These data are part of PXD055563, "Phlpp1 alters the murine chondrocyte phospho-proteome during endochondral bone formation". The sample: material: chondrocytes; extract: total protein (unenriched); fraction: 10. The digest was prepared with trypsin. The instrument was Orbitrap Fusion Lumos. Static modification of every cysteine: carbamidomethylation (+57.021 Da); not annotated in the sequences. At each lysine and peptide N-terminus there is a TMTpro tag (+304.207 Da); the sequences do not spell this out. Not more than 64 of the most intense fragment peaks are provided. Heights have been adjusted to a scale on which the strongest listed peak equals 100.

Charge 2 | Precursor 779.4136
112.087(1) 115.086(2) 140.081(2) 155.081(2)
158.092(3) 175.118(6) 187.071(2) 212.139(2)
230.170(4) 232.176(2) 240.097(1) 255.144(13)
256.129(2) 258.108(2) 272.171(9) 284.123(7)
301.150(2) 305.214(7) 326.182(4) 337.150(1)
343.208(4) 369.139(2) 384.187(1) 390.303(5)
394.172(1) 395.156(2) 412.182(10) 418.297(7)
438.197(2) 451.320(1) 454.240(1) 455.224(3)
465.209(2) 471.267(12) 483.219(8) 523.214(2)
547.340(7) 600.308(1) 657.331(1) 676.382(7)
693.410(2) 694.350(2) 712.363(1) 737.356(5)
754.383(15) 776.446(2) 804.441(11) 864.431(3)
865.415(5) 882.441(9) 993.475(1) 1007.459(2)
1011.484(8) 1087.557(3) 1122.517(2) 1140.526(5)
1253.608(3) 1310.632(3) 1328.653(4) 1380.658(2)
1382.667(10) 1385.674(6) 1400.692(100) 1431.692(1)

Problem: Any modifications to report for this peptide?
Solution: Modifications to report: none.

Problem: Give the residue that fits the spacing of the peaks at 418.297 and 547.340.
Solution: Observed difference: 129.043. Matching residue: glutamate (E). Residue mass: 129.043.

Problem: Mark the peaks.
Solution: 175.118 y1+; 272.171 y2+; 343.208 y3+; 471.267 y4+; 600.308 y5+; 657.331 y6+; 754.383 y7+; 882.441 y8+; 1011.484 y9+; 1140.526 y10+; 418.297 b1+; 547.340 b2+; 676.382 b3+; 804.441 b4+; 1087.557 b7+; 158.092 y1-NH3+; 255.144 y2-NH3+; 326.182 y3-NH3+; 454.240 y4-NH3+; 737.356 y7-NH3+; 864.431 y8-H2O+; 865.415 y8-NH3+; 993.475 y9-H2O+; 1122.517 y10-H2O+; 390.303 a1+; 776.446 a4+; 155.081 internal PG; 187.071 internal GE; 240.097 internal EQ-H2O; 258.108 internal EQ; 284.123 internal PGE; 412.182 internal EQPG; 483.219 internal PGEQA; 112.087 Imm-R-NH3; 305.214 intact tag

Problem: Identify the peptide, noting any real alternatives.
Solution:
  LEEQPGEQAPR, 99%

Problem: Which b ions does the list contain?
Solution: b1, b2, b3, b4 and b7.

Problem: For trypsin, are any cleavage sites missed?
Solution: No, none.

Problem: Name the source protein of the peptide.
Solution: Hepatoma-derived growth factor-related protein 2 (Hdgfl2, Q3UMU9), residues 572 to 582.